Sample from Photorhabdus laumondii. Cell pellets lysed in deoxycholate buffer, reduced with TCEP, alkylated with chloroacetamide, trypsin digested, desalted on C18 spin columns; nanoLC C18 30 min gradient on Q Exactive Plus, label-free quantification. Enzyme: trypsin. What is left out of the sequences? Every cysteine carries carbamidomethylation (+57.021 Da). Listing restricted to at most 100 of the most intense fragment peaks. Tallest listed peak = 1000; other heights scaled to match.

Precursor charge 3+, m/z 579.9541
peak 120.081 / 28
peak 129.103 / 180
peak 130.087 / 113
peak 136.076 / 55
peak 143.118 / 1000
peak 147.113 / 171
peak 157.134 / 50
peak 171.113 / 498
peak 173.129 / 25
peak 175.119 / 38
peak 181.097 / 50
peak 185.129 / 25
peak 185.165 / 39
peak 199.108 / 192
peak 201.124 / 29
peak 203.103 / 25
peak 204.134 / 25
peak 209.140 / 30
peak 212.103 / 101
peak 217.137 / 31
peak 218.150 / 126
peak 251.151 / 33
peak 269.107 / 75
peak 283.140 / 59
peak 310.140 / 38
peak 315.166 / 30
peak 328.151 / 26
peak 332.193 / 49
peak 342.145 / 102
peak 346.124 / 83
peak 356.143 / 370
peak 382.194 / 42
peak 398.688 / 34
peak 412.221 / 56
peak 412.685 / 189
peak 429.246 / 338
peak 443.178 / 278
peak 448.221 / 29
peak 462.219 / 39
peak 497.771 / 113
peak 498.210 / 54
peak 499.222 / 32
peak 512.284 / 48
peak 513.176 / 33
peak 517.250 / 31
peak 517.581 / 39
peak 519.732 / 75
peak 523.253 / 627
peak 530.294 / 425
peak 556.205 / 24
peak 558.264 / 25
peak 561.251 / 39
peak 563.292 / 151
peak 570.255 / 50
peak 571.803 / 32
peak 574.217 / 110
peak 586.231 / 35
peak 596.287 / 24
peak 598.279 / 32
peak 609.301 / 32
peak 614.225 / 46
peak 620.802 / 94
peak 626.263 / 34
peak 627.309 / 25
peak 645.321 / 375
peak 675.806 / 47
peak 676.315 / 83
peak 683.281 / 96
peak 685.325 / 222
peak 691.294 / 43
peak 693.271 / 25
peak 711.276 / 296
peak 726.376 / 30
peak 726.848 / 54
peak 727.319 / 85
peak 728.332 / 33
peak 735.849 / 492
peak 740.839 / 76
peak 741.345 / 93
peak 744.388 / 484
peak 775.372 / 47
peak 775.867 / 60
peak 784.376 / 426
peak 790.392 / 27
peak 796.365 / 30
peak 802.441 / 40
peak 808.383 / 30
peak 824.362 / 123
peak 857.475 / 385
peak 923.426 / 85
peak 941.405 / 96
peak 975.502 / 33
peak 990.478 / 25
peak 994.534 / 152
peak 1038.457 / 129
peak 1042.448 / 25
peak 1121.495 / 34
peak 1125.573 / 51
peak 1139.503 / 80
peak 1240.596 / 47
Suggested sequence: AVPTEDMHLVDTPNAK
Certainty: 99%
Mods: none; Monoisotopic mass: 1736.8403 Da; Precursor error: +0.1 ppm; Share of listed intensity explained: 74%; Bonds covered: 14 of 15; Precursor neutral mass: 1736.840 Da; Order taken from the database: A1-V2
Assignments: y1 at 147.113, y2 at 218.150, y3 at 332.193, y4 at 429.246, y5 at 530.294, y6 at 645.321, y7 at 744.388, y8 at 857.475, y9 at 994.534, y9^2 at 497.771, y10 at 1125.573, y10^2 at 563.292, y11 at 1240.596, y11^2 at 620.802, y12^2 at 685.325, y13^2 at 735.849, y14^2 at 784.376, y14^3 at 523.253, b2 at 171.113, y1-H2O at 129.103, y1-NH3 at 130.087, y2-NH3 at 201.124, y3-NH3 at 315.166, y4-NH3 at 412.221, y5-H2O at 512.284, y6-H2O at 627.309, y7-H2O at 726.376, y12-H2O^2 at 676.315, y13-H2O^2 at 726.848, y14-H2O^2 at 775.372, y14-NH3^2 at 775.867, a2 at 143.118, int PT-H2O at 181.097, int PT at 199.108, int PN at 212.103, int HL at 251.151, int MH at 269.107, int PNA at 283.140, int PTE-H2O at 310.140, int PTE at 328.151, int TED at 346.124, int MHL at 382.194, int PTED at 443.178, int EDMH at 513.176, int PTEDM at 574.217, int PTEDMH at 711.276